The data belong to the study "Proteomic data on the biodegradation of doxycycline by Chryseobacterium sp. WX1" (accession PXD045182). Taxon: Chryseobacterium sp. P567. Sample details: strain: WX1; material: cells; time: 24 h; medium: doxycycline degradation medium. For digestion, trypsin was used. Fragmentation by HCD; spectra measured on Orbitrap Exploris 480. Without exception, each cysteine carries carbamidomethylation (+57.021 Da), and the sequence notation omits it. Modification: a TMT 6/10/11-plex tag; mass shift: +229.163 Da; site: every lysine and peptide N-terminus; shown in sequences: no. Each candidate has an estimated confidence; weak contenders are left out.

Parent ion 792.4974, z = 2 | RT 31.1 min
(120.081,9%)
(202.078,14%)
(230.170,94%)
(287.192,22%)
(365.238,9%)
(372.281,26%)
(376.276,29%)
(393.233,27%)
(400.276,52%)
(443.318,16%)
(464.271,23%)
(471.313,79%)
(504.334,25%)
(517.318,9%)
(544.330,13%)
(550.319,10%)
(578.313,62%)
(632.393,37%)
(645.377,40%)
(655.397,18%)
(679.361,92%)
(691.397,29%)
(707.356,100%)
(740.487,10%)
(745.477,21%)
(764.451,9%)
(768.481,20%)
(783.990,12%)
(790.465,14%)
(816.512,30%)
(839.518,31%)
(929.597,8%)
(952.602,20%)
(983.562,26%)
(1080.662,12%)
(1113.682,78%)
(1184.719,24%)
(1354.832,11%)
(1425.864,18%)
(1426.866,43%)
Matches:
1. GLAPSIAIQQK (prob. 0.99)
Modifications: only the fixed ones; Formula: C66[13C]8H128N16[15N]2O19; Precursor mass error: -0.6 ppm; Matched intensity: 54%; Cleavages seen: 9 of 10; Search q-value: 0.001; Measured neutral mass: 1582.980 Da; Residues the ladder does not order: P4-S5
Assigned peaks: tag ion = 230.170 | b1 = 287.192 | a2 = 372.281 | y1 = 376.276 | b2 = 400.276 | a3 = 443.318 | b3 = 471.313 | y2 = 504.334 | y3 = 632.393 | b5 = 655.397 | a6 = 740.487 | y4 = 745.477 | b6 = 768.481 | precursor-NH3++ = 783.990 | y5 = 816.512 | b7 = 839.518 | y6 = 929.597 | b8 = 952.602 | b9 = 1080.662 | y8 = 1113.682 | y9 = 1184.719